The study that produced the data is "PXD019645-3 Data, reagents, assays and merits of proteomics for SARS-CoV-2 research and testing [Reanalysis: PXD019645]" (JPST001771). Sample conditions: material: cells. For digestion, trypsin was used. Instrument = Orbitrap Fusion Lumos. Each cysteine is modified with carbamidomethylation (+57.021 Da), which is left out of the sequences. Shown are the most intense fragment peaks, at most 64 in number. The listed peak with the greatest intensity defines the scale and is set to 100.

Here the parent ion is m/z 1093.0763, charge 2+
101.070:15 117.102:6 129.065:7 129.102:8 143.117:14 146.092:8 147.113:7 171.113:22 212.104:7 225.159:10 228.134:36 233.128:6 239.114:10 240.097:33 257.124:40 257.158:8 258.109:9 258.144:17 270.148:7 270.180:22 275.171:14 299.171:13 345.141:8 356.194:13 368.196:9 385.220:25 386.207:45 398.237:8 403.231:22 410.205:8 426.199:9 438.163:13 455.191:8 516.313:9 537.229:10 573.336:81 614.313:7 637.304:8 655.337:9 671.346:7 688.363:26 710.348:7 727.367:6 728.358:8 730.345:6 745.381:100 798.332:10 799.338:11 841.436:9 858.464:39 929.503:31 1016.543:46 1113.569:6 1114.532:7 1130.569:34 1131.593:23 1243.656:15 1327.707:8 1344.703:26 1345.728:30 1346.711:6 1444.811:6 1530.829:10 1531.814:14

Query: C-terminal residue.
It is lysine (K).

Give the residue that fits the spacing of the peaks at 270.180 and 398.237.
The two peaks differ by 128.057; this matches glutamine (Q), residue mass 128.059.

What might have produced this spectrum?
GLVQQESVTLNSALGDGIQQK
Estimated confidence: very strong, 99%
Lower-ranked matches: none in contention

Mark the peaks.
- 745.381: y7
- 573.336: y5
- 1016.543: y10
- 386.207: y3-NH3
- 257.124: int. QQ
- 858.464: y8
- 228.134: int. VQ
- 1130.569: y11
- 240.097: int. QE-H2O
- 929.503: y9
- 688.363: y6
- 1344.703: y13
- 385.220: y3-H2O
- 403.231: y3
- 171.113: b2
- 270.180: b3
- 258.144: y2-NH3
- 1243.656: y12
- 101.070: Imm-Q
- 143.117: a2
- 275.171: y2
- 356.194: int. VQQ
- 299.171: int. GIQ
- 1530.829: y15
- 516.313: y4
- 258.109: int. QE
- 841.436: b8
- 655.337: b6
- 728.358: y7-NH3
- 129.102: y1-H2O
- 398.237: b4
- 345.141: int. QES
- 1327.707: b13
- 147.113: y1
- 671.346: y6-NH3
- 727.367: y7-H2O
- 1113.569: y11-NH3

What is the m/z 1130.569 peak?
It is y11 at m/z 1130.569: the last 11 residues (NSALGDGIQQK), charge 1+.

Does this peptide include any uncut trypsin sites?
No, none.

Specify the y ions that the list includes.
y1, y2, y3, y4, y5, y6, y7, y8, y9, y10, y11, y12, y13 and y15.